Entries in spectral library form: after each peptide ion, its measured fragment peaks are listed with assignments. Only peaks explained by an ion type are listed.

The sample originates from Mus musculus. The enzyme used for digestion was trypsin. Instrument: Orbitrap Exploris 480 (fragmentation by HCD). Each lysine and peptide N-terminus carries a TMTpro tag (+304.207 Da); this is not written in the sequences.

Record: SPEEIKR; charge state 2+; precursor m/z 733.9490
175.12(83%) <y1>
305.22(44%) <cleaved tag>
364.25(18%) <a1>
392.25(91%) <b1>
590.40(16%) <y2-NH3>
607.42(12%) <y2>
618.35(17%) <b3>
646.89(12%) <b6++>
703.48(12%) <y3-NH3>
720.51(31%) <y3>
724.94(23%) <prec-H2O++>
725.44(89%) <prec-NH3++>
747.39(28%) <b4>
849.55(34%) <y4>
860.48(17%) <b5>
978.60(10%) <y5>
1058.62(29%) <y6-NH3>
1075.65(100%) <y6>
Confidence: near certain, 99%

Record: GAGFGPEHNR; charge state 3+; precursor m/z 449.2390
120.08(100%) <F immonium>
155.08(4%) <internal GP>
158.09(1%) <y1-NH3>
175.12(11%) <y1>
199.11(4%) <internal PE-CO>
213.62(3%) <y3++>
227.10(2%) <internal PE>
249.10(2%) <internal EH-H2O>
252.11(2%) <internal HN>
267.11(2%) <internal EH>
272.14(4%) <y2-NH3>
289.16(8%) <y2>
305.22(2%) <cleaved tag>
326.66(3%) <y5++>
355.17(2%) <y6++>
362.24(7%) <b1>
405.28(3%) <a2>
409.20(3%) <y3-NH3>
426.22(17%) <y3>
433.28(13%) <b2>
462.30(3%) <a3>
490.30(45%) <b3>
537.26(4%) <y4-H2O>
555.27(11%) <y4>
609.37(5%) <a4>
637.37(4%) <b4>
652.32(8%) <y5>
694.39(5%) <b5>
709.34(7%) <y6>
Confidence: near certain, 99%

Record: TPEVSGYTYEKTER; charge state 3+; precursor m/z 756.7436
136.08(34%) <Y immonium>
175.12(34%) <y1>
305.22(21%) <cleaved tag>
326.17(17%) <internal PEV>
378.27(20%) <a1>
405.21(7%) <y3>
406.26(100%) <b1>
419.26(13%) <y4++>
604.37(8%) <a3>
632.36(33%) <b3>
731.43(14%) <b4>
751.07(7%) <prec-NH3+++>
818.46(9%) <b5>
818.94(10%) <y11++>
819.43(11%) <y11++ 13C>
837.52(9%) <y4>
875.49(12%) <b6>
931.98(21%) <y13++>
966.56(6%) <y5>
1129.63(10%) <y6>
1230.67(9%) <y7>
1231.67(11%) <y7 13C>
1450.76(13%) <y9>
1451.76(18%) <y9 13C>
1537.79(21%) <y10>
1636.87(7%) <y11>
1637.87(12%) <y11 13C>
1862.96(15%) <y13>
Confidence: near certain, 99%

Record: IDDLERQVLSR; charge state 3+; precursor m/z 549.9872
158.09(19%) <y1-NH3>
175.12(76%) <y1>
201.12(9%) <internal LS>
245.13(17%) <y2-NH3>
262.15(12%) <y2>
305.22(8%) <cleaved tag>
358.21(8%) <y3-NH3>
375.24(13%) <y3>
379.74(28%) <y6++>
418.30(15%) <b1>
474.31(16%) <y4>
500.80(100%) <y8++>
523.80(12%) <b6++>
533.33(26%) <b2>
543.99(11%) <prec-H2O+++>
558.32(59%) <y9++>
585.34(11%) <y5-NH3>
587.83(25%) <b7++>
602.37(33%) <y5>
637.36(15%) <b8++>
648.36(68%) <b3>
741.44(27%) <y6-NH3>
761.44(11%) <b4>
870.49(28%) <y7-NH3>
890.48(6%) <b5>
983.57(10%) <y8-NH3>
1098.60(9%) <y9-NH3>
1213.63(26%) <y10-NH3>
Confidence: near certain, 99%

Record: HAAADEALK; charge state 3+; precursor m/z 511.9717
143.08(7%) <internal AA>
159.08(3%) <internal AD-CO>
183.08(2%) <internal EA-H2O>
187.07(7%) <internal AD>
201.09(4%) <internal EA>
214.12(2%) <internal AAA>
217.08(4%) <internal DE-CO>
221.64(62%) <b1++>
245.08(10%) <internal DE>
257.16(72%) <b2++>
258.11(5%) <internal AAD>
282.71(2%) <y2++>
292.68(65%) <b3++>
298.11(2%) <internal ADE-H2O>
305.22(12%) <cleaved tag>
316.12(11%) <internal ADE>
328.20(20%) <b4++>
329.15(3%) <internal AAAD>
385.71(100%) <b5++>
387.15(3%) <internal AADE>
414.28(13%) <a1>
434.30(2%) <y1-NH3>
441.23(3%) <b6-H2O++>
442.28(65%) <b1>
450.23(26%) <b6++>
451.32(89%) <y1>
476.75(2%) <b7-H2O++>
485.32(3%) <a2>
485.75(7%) <b7++>
556.36(4%) <a3>
564.41(55%) <y2>
584.35(21%) <b3>
635.45(26%) <y3>
655.39(11%) <b4>
746.48(4%) <y4-H2O>
764.49(5%) <y4>
770.42(18%) <b5>
879.52(5%) <y5>
899.46(9%) <b6>
950.55(3%) <y6>
970.50(6%) <b7>
Confidence: near certain, 99%

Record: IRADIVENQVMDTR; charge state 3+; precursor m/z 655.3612
158.09(6%) <y1-NH3>
175.12(18%) <y1>
259.14(7%) <y2-NH3>
276.17(100%) <y2>
380.74(23%) <b4++>
486.81(4%) <b6++>
522.24(5%) <y4>
551.34(6%) <b7++>
608.36(6%) <b8++>
621.31(4%) <y5>
672.39(9%) <b9++>
743.44(12%) <b4-NH3>
760.47(4%) <b4>
856.53(5%) <b5-NH3>
863.41(6%) <y7>
992.45(5%) <y8>
1091.52(4%) <y9>
1092.53(5%) <y9 13C>
1204.61(6%) <y10>
1215.71(3%) <b8>
1216.71(4%) <b8 13C>
1528.77(5%) <y13-H2O>
Confidence: near certain, 99%